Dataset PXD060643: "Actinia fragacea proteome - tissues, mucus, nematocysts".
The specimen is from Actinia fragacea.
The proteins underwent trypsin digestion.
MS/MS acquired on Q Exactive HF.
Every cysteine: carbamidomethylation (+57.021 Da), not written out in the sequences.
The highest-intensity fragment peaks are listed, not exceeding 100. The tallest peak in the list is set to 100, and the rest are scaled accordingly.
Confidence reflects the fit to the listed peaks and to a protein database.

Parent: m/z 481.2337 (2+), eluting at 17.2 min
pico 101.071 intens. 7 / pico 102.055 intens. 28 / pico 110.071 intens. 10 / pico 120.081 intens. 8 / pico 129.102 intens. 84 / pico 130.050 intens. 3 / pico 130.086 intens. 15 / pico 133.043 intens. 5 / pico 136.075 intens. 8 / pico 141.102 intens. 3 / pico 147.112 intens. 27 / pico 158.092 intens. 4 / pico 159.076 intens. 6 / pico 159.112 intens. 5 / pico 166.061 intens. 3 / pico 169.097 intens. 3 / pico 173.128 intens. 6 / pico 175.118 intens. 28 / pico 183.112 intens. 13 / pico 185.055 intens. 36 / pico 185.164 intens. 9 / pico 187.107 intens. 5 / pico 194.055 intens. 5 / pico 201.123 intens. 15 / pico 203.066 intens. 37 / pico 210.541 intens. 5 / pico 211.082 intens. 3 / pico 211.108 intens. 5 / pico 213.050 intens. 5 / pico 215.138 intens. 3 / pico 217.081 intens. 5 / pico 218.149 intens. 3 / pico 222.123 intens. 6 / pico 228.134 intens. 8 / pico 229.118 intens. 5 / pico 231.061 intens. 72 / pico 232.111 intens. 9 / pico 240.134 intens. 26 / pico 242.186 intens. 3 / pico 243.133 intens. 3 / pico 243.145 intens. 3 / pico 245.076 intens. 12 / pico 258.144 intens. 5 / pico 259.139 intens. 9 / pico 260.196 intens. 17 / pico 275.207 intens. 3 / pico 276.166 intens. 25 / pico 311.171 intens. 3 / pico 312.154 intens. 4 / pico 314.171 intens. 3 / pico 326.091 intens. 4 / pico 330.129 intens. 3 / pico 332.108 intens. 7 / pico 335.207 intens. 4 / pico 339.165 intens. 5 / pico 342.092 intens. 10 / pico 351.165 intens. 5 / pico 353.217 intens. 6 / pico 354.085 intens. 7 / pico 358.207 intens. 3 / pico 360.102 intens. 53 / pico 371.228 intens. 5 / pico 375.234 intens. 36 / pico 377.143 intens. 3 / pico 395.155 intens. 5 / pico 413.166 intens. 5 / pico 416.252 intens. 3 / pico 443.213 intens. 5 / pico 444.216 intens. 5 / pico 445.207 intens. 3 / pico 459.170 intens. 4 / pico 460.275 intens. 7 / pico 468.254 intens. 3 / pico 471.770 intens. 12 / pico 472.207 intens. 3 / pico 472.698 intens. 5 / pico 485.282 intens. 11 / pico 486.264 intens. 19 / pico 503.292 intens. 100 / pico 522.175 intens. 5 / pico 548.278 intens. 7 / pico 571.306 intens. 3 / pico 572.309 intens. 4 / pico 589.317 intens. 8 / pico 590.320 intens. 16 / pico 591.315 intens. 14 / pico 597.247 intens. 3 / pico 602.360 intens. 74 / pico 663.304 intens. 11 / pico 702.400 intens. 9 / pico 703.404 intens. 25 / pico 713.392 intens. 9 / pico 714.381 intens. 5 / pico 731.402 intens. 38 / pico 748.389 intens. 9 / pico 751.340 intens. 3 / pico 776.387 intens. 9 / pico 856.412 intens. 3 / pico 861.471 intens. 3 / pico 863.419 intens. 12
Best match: DDEVQVTR, 99%
Chemical formula: C38H64N12O17; Calculated monoisotopic mass: 960.4512 Da; Source protein: 60S ribosomal protein L26-like (LOC116287113, A0A6P8H2F9); Measured neutral mass: 960.453 Da; Residues whose order the peaks leave open: none
Matched peaks:
* 101.071 = imm. Q
* 102.055 = imm. E
* 158.092 = y1-NH3+
* 173.128 = int. VT-CO
* 175.118 = y1+
* 183.112 = int. VT-H2O
* 201.123 = int. VT
* 203.066 = a2+
* 211.108 = int. EV-H2O
* 213.050 = b2-H2O+
* 217.081 = int. DE-CO
* 228.134 = int. VQ
* 229.118 = int. EV
* 231.061 = b2+
* 243.145 = y4-H2O++
* 245.076 = int. DE
* 259.139 = y2-NH3+
* 276.166 = y2+
* 332.108 = a3+
* 342.092 = b3-H2O+
* 358.207 = y3-NH3+
* 360.102 = b3+
* 375.234 = y3+
* 459.170 = b4+
* 485.282 = y4-H2O+
* 486.264 = y4-NH3+
* 503.292 = y4+
* 602.360 = y5+
* 713.392 = y6-H2O+
* 714.381 = y6-NH3+
* 731.402 = y6+
Probably co-isolated: EKIEAELK [z=2] - y1+ 147.112, b2+ 258.144, y2+ 260.196, b3+ 371.228, y4+ 460.275, b5+ 571.306, y5+ 589.317, y6+ 702.400